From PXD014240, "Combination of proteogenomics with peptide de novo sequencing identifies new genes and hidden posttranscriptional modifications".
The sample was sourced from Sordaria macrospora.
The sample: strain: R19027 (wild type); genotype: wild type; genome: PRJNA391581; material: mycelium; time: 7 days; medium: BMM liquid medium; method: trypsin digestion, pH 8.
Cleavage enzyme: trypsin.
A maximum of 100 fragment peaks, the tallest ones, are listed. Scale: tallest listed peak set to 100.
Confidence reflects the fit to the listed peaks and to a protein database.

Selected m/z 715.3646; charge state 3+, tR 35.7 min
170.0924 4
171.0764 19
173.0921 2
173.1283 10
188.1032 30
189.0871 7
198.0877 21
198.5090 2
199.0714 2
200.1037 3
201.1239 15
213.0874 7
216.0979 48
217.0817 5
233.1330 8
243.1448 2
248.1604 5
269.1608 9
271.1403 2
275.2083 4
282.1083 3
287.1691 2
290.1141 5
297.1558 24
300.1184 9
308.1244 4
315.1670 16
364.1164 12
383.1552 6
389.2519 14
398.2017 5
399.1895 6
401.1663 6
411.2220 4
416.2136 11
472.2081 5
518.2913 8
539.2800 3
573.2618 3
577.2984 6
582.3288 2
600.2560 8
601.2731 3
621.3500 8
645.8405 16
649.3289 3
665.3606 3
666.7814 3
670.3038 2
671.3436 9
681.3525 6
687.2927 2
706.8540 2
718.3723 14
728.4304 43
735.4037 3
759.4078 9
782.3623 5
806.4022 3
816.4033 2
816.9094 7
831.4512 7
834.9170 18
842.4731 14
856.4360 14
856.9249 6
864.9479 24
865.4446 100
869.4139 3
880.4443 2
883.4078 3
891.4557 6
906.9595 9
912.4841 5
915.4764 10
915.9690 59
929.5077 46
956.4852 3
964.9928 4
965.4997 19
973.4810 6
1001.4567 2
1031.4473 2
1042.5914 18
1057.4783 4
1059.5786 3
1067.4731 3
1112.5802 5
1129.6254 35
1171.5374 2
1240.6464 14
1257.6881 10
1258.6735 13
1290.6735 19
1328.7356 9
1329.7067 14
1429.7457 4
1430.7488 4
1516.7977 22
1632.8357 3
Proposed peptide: NTVTPDSTAQSISNPLENKK, confident, 99%
Theoretical neutral mass: 2143.0757 Da | Precursor mass error: -1.7 ppm | Explained intensity: 53% | Bonds covered: 14 of 19 | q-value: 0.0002 | Protein match: Uncharacterized protein (SMACR_06292, A0A8S8ZWH9) | Residues: 28-47 | Taxon: Sordaria macrospora | Neutral mass: 2143.072 Da
Labelled peaks:
275.2083,y2
389.2519,y3
518.2913,y4
728.4304,y6
842.4731,y7
929.5077,y8
1042.5914,y9
1129.6254,y10
1257.6881,y11
1328.7356,y12
1516.7977,y14
864.9479,y16^2
915.4764,y17^2
964.9928,y18^2
216.0979,b2
315.1670,b3
416.2136,b4
912.4841,y8-NH3
1240.6464,y11-NH3
856.4360,y16-NH3^2
906.9595,y17-NH3^2
956.4852,y18-NH3^2
198.0877,b2-H2O
199.0714,b2-NH3
297.1558,b3-H2O
398.2017,b4-H2O
399.1895,b4-NH3
188.1032,a2
287.1691,a3
171.0764,internal ST-H2O
173.0921,internal TA
173.1283,internal TV-CO
189.0871,internal ST
200.1037,internal AQ
201.1239,internal TV
213.0874,internal PD
243.1448,internal NK
282.1083,internal PDS-H2O
300.1184,internal PDS
401.1663,internal TPDS
472.2081,internal PDSTA
582.3288,internal PLENK